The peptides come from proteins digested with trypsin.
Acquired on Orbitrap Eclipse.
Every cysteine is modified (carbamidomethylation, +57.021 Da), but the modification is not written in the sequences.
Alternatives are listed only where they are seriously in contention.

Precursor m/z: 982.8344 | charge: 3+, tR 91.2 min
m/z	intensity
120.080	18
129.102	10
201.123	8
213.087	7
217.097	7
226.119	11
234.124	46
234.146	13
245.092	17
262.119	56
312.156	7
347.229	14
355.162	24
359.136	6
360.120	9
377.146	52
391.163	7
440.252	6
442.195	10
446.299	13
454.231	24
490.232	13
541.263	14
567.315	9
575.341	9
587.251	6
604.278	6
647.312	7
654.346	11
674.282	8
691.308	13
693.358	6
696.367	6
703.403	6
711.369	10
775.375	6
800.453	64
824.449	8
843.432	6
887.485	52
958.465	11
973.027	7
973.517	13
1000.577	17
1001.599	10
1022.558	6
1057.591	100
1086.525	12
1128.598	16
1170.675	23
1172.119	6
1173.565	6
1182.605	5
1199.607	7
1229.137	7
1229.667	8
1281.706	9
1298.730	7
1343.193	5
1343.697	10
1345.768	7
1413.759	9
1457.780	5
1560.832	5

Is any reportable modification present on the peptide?
Nope.

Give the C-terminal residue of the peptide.
K, lysine.

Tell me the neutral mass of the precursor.
2945.481 Da, the result of (m/z minus 1.00728) times 3.

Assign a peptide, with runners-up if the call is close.
NFDLNSPDVKQQFDQIGLSPQEVISK, 99%

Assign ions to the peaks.
120.080,immonium F
129.102,y1-H2O
201.123,int. LS
213.087,int. PD
226.119,int. PQ
234.124,a2
234.146,y2
245.092,b2-NH3
262.119,b2
312.156,int. PDV
347.229,y3
355.162,int. PQE
359.136,b3-H2O
360.120,b3-NH3
377.146,b3
391.163,int. QFD
440.252,int. PDVK
442.195,int. SPQE
446.299,y4
454.231,int. PQEV
490.232,b4
567.315,int. PQEVI
575.341,y5
587.251,b5-NH3
604.278,b5
654.346,int. PQEVIS
674.282,b6-NH3
691.308,b6
696.367,int. PDVKQQ
703.403,y6
800.453,y7
887.485,y8
973.027,y17++
1000.577,y9
1022.558,y18++
1057.591,y10
1128.598,y20++
1170.675,y11
1172.119,y21++
1229.137,y22++
1281.706,y12-NH3
1298.730,y12
1343.193,y24++
1343.697,y24++ isotope
1413.759,y13
1560.832,y14

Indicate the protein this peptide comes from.
Protein TIC 40, chloroplastic (TIC40, Q8GT66, Pisum sativum), residues 354 to 379 (shared; other genes: 1).